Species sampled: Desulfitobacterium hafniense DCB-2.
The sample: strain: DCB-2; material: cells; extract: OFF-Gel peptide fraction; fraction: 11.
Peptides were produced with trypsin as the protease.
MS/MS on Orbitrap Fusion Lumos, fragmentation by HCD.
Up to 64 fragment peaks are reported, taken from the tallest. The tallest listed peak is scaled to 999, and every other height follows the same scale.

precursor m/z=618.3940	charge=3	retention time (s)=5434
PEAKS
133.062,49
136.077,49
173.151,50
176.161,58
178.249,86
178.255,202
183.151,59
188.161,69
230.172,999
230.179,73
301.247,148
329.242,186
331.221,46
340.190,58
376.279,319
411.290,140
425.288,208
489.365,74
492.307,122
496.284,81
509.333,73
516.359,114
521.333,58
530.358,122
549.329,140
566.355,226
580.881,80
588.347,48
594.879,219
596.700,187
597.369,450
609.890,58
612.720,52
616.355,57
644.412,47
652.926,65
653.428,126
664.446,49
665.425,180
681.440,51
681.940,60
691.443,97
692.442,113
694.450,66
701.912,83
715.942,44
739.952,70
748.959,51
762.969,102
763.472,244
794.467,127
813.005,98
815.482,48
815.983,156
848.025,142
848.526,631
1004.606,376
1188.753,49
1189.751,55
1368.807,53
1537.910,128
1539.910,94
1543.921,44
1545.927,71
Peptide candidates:
* [TMT6plex]-VYK[TMT6plex]PIEVW[Trp->Kynurenin]K[TMT6plex] 90%
Modified residues: a TMT 6/10/11-plex tag on the N-terminus, a TMT 6/10/11-plex tag on K3, oxidation to kynurenine on W8 and a TMT 6/10/11-plex tag on K9
Elemental formula: C81[13C]12H148N15[15N]3O20
Monoisotopic mass: 1852.1431 Da
Intensity explained: 46%
Backbone bonds with an ion: 7 of 8
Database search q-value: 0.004
Organism: Desulfitobacterium hafniense
Fragment matches: [(136.08, "immonium Y"), (230.17, "tag ion"), (301.25, "a1"), (329.24, "b1"), (340.19, "int. PIE"), (376.28, "y1"), (425.29, "b3++"), (492.31, "b2"), (530.36, "b5++"), (549.33, "y2-NH3"), (566.36, "y2"), (594.88, "b6++"), (612.72, "parent-NH3+++"), (644.41, "b7++"), (665.43, "y3"), (681.44, "y7++"), (681.94, "y7++ isotope"), (762.97, "y8++"), (794.47, "y4"), (1004.61, "y6"), (1188.75, "b6"), (1189.75, "b6 isotope")]